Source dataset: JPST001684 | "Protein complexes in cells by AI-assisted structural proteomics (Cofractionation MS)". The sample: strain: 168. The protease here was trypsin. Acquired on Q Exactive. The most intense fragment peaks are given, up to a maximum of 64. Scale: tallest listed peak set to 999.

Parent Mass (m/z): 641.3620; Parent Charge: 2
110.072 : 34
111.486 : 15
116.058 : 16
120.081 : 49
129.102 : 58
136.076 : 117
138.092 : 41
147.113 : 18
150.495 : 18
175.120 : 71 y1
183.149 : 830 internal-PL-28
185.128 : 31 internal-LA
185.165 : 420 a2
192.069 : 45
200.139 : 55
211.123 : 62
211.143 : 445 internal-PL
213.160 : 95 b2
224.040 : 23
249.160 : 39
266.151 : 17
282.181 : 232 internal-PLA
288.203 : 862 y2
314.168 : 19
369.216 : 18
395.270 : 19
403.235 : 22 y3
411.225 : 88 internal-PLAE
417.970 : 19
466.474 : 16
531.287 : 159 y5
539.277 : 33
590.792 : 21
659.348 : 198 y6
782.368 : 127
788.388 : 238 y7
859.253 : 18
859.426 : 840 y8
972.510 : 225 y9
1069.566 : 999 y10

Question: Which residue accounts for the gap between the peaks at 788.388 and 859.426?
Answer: The step is 71.038; alanine (A) has residue mass 71.037 and matches it.

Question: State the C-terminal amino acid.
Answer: Arginine, symbol R.

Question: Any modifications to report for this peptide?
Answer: No, nothing to report.

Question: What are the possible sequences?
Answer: LVPLAEQGADLR
Reliability: very high
Other contenders: none

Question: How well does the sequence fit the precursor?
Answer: Calculation gives m/z 641.3617, hence an error of +0.5 ppm.

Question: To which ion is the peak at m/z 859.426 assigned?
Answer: That peak, m/z 859.426, is y8: the last 8 residues (AEQGADLR), charge 1+.

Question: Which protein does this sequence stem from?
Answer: Anti-sigma-B factor antagonist (rsbV, P17903), residues 34 to 45.